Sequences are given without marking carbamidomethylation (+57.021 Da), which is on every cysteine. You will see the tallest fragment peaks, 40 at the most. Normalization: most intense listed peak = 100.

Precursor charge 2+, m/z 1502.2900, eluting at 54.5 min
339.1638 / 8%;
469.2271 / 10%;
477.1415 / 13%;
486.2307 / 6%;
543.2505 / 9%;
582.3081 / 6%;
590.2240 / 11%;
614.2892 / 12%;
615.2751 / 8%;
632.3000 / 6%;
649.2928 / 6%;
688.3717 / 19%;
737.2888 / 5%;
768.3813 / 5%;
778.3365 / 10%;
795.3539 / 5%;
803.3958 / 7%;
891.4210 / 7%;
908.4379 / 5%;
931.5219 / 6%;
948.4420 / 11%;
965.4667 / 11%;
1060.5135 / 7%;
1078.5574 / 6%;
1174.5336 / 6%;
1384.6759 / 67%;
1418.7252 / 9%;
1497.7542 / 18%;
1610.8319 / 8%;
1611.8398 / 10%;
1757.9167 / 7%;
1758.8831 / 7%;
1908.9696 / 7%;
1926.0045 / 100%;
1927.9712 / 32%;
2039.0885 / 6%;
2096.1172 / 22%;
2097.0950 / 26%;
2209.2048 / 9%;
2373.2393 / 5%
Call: ELNFGAYLGLPAFLLPLNQEDNTNLAR
Reliability: 99%
PTMs: none | Intensity explained: 73% | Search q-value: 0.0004 | From protein: Protein arginine N-methyltransferase 5 (PRMT5, O14744) | Location: 110-136 | Organism: Homo sapiens | Order not fixed by the main ion series: E1-A6, P11-A12, P16-L17, Q19-E20, N22-R27
Identified fragments: 688.3717 (y6), 803.3958 (y7 +D), 1060.5135 (y9 +QE), 1174.5336 (y10 +N), 1384.6759 (y12 +PL), 1497.7542 (y13 +L), 1610.8319 (y14 +L), 1757.9167 (y15 +F), 1926.0045 (y17 +PA), 2039.0885 (y18 +L), 2096.1172 (y19 +G), 2209.2048 (y20 +L), 632.3000 (b6), 795.3539 (b7 +Y), 908.4379 (b8 +L), 965.4667 (b9 +G), 1078.5574 (b10 +L), 1908.9696 (y17-NH3), 339.1638 (b3-H2O), 486.2307 (b4-H2O), 543.2505 (b5-H2O), 614.2892 (b6-H2O), 615.2751 (b6-NH3), 778.3365 (b7-NH3), 891.4210 (b8-NH3), 948.4420 (b9-NH3), 1611.8398 (y14 13C)

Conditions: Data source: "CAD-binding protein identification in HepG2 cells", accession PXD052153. Sample source (organism): Homo sapiens. Conditions of this sample: strain: HepG2; material: cell lysate; genotype: stable expression of FLAG-tagged CAD; treatment: pull-down with bait FLAG-CAD; extract: anti-FLAG M2 affinity purification, on-bead tryptic digest. The protein sample was treated with trypsin for digestion. Instrument: Q Exactive (fragmentation by HCD).